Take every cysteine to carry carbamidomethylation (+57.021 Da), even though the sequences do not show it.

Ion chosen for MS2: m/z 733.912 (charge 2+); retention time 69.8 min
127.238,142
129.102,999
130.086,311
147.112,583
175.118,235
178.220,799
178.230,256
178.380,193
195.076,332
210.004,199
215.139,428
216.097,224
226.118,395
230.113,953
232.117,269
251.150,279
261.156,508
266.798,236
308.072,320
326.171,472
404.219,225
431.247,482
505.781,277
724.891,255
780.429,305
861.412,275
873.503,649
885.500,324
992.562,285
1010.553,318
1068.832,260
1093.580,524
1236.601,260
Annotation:
147.112,y(1)
261.156,y(2)
873.503,y(8)
1010.553,y(9)
505.781,y(9)^2
215.139,b(2)
780.429,b(7)
1093.580,b(10)
129.102,y(1)-H2O
130.086,y(1)-NH3
992.562,y(9)-H2O
326.171,b(3)-H2O
Assignment: ITELHSVIAELNK
Chance of being right: 99%
Not ruled out: none close
PTMs: none
Molecular formula: C65H111N17O21
Explained intensity: 45%
Protein: Colorectal mutant cancer protein (MCC, P23508)
Protein positions: 82-94
Taxon: Homo sapiens
Precursor neutral mass: 1465.809 Da

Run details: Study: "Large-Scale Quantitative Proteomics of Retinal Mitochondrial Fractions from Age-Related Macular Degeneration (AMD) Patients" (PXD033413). Sample from Homo sapiens. Conditions of this sample: material: retinal pigment epithelium, organelle-enriched fraction; clinical group: no AMD (Minnesota Grading System stage 1). Cleavage enzyme: trypsin. Measurements were performed with Orbitrap Fusion Lumos as the instrument.